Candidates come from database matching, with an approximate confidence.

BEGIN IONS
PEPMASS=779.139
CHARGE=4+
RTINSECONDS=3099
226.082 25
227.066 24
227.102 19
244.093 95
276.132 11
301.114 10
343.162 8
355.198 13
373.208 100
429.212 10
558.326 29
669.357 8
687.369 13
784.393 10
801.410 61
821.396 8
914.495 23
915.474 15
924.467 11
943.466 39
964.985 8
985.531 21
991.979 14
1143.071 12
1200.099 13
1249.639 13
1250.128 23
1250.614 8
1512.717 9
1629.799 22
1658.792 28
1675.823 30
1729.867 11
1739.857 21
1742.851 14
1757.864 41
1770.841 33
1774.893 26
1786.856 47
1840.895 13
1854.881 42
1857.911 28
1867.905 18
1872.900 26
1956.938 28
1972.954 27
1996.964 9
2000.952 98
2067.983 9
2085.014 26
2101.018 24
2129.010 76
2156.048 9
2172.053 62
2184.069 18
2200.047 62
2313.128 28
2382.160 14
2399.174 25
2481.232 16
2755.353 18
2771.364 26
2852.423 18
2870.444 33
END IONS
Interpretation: DQVSAEETEREREVLTQQALNEGKPEK 90%
Modified residues: none | Elemental formula: C128H213N39O51 | Bond coverage: 10 of 26 | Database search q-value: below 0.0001 | Source protein: Elongation factor Ts (tsf, A0A0B6AK42) | Residues: 195-221 | Species: Priestia megaterium | Stretches of unproven order: D1-Q2, S4-T16, G23-K24, P25-K27
Annotation: 226.082 is b2-H2O+, 227.066 is b2-NH3+, 227.102 is int. PE, 244.093 is b2+, 301.114 is int. NEG, 343.162 is b3+, 355.198 is y3-H2O+, 373.208 is y3+, 429.212 is int. TQQA, 558.326 is y5+, 669.357 is y6-H2O+, 687.369 is y6+, 801.410 is y7+, 914.495 is y8+, 924.467 is y24+++, 985.531 is y9+, 991.979 is b17-H2O++, 1854.881 is b16-H2O+, 1872.900 is b16+, 1972.954 is a17+, 2000.952 is b17+, 2101.018 is a18+, 2129.010 is b18+, 2172.053 is a19+, 2200.047 is b19+, 2313.128 is b20+, 2771.364 is y24+, 2852.423 is y25-H2O+, 2870.444 is y25+

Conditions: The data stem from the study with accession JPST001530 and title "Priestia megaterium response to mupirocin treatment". Species: Priestia megaterium NBRC 15308 = ATCC 14581. Recorded for this sample: strain: NBRC 15308 (ATCC 14581). Digestion of the proteins employed trypsin. Spectra were acquired on Q Exactive.